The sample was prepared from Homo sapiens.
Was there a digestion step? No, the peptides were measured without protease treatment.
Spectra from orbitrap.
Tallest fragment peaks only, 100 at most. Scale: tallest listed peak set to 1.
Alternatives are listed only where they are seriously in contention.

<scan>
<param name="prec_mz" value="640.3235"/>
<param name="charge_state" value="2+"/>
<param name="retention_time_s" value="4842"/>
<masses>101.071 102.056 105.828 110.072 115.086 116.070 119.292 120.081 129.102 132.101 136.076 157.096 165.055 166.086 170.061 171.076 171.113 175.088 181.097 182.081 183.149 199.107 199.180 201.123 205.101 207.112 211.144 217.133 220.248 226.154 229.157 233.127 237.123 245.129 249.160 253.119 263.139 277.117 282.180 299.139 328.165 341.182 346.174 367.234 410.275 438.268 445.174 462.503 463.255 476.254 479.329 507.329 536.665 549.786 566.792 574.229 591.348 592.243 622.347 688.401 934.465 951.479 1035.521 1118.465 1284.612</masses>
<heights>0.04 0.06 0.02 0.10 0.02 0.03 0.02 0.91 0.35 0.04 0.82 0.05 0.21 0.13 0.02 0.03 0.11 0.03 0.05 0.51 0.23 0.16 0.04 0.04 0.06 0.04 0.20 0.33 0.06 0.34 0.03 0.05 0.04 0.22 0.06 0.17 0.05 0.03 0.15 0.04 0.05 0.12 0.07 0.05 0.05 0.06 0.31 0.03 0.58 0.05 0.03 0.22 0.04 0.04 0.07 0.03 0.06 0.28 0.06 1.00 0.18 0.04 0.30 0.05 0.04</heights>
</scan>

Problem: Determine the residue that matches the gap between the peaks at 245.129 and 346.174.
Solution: A residue mass of 101.048, that of threonine (T), matches the observed gap of 101.045.

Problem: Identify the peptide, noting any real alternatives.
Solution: FPTMDPKPLAY (near certain, 99%)

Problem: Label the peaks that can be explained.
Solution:
mz,ion
688.401,y(6)
120.081,imm. F
136.076,imm. Y
463.255,y(4)
182.081,y(1)
226.154,internal-PK
217.133,a(2)
445.174,internal-PTMD
1035.521,y(9)
592.243,b(5)
183.149,internal-PL-CO
507.329,internal-PKPLA
245.129,b(2)
211.144,internal-PL
934.465,y(8)
253.119,y(2)
199.107,internal-PT
282.180,internal-PLA
341.182,internal-DPK
171.113,internal-PT-CO
346.174,b(3)
566.792,y(10)++
591.348,y(5)
181.097,internal-PT-H2O
410.275,internal-KPLA
328.165,b(3)-H2O
549.786,b(10)++
574.229,b(5)-H2O